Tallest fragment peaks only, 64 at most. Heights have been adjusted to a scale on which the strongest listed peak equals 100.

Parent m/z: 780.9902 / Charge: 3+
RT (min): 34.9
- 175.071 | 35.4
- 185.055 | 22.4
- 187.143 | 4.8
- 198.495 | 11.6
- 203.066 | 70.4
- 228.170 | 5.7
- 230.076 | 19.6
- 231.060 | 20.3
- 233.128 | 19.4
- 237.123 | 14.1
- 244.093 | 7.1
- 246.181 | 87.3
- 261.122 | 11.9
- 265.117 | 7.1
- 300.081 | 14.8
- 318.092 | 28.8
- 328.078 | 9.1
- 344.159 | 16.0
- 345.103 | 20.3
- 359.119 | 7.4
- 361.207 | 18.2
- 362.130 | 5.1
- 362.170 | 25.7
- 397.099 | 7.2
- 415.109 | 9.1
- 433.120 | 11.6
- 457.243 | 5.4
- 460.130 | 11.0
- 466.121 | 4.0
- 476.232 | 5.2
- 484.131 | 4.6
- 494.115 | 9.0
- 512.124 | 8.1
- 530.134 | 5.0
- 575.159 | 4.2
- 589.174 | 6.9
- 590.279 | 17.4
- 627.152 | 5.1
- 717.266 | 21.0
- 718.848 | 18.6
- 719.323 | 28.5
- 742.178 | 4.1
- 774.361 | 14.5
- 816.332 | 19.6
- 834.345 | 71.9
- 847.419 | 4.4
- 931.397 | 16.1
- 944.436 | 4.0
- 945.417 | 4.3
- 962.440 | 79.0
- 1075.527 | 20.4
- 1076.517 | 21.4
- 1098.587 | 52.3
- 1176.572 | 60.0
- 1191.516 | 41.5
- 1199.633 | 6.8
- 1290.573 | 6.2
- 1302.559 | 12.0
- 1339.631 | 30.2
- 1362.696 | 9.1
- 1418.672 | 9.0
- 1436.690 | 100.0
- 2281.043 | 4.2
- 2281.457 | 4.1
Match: SDDDNDDQPYTIKDENDDVK (confidence 99%)
Modified residues: none
Chemical formula: C94H141N25O45
Theoretical neutral mass: 2339.9513 Da
Bonds covered: 14 of 19
Peak identities: 246.181 -> y2, 361.207 -> y3, 476.232 -> y4, 590.279 -> y5, 719.323 -> y6, 834.345 -> y7, 962.440 -> y8, 1075.527 -> y9, 1176.572 -> y10, 1339.631 -> y11, 1436.690 -> y12, 718.848 -> y12(2+), 203.066 -> b2, 318.092 -> b3, 433.120 -> b4, 228.170 -> y2-H2O, 816.332 -> y7-H2O, 944.436 -> y8-H2O, 945.417 -> y8-NH3, 1418.672 -> y12-H2O, 774.361 -> y13-NH3(2+), 185.055 -> b2-H2O, 300.081 -> b3-H2O, 415.109 -> b4-H2O, 530.134 -> b5-NH3, 175.071 -> a2, 230.076 -> int DN, 231.060 -> int DD, 233.128 -> int PY-CO, 237.123 -> int YT-CO, 244.093 -> int DQ, 261.122 -> int PY, 265.117 -> int YT, 344.159 -> int PYT-H2O, 345.103 -> int DDN, 359.119 -> int DDQ, 362.170 -> int PYT, 460.130 -> int DDDN

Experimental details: Taxonomy: Schistosoma mansoni. Sample conditions: material: esophageal fragment of adult worm; time: adult, 45 days after mouse infection. For digestion, trypsin was used. Note that the instrument was Q Exactive HF.